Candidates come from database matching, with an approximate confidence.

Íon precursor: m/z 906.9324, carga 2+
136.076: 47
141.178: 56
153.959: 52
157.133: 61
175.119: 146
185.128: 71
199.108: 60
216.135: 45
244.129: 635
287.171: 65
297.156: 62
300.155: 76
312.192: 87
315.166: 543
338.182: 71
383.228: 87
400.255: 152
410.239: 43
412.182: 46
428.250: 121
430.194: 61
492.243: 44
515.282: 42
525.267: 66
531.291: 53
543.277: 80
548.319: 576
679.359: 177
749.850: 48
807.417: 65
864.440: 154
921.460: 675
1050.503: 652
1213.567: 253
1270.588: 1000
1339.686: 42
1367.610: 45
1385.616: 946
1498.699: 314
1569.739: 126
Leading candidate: SGVALN[+0.9840]GYEGGQMPLYR [confident]
Modifications: deamidation on N6 | Elemental formula: C79H121N21O26S | Calculated monoisotopic mass: 1811.8512 Da | Intensity explained: 93% | Bond coverage: 13 of 16 | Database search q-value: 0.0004 | From protein: Large ribosomal subunit protein uL15 (rplO, A1B047) | Residues: 42-58 | Precursor neutral mass: 1811.850 Da | Order taken from the database: S1-V3, P14-L15
Peak labels:
136.076 → imm. Y
157.133 → AL-CO internal
175.119 → y1
185.128 → AL internal
216.135 → a3
244.129 → b3
287.171 → a4
297.156 → b4-H2O
300.155 → ALN[+0.9840] internal
315.166 → b4
338.182 → y2
400.255 → a5
410.239 → b5-H2O
428.250 → b5
515.282 → a6
525.267 → b6-H2O
531.291 → y4-NH3
543.277 → b6
548.319 → y4
679.359 → y5
749.850 → y13++
807.417 → y6
864.440 → y7
921.460 → y8
1050.503 → y9
1213.567 → y10
1270.588 → y11
1367.610 → y12-H2O
1385.616 → y12
1498.699 → y13
1569.739 → y14

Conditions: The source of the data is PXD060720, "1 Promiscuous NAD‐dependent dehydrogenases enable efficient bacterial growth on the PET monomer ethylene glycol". The sample is from Paracoccus denitrificans SD1. Proteolysis was carried out with trypsin. Instrument used: Orbitrap Exploris 480. Fragmentation used: HCD.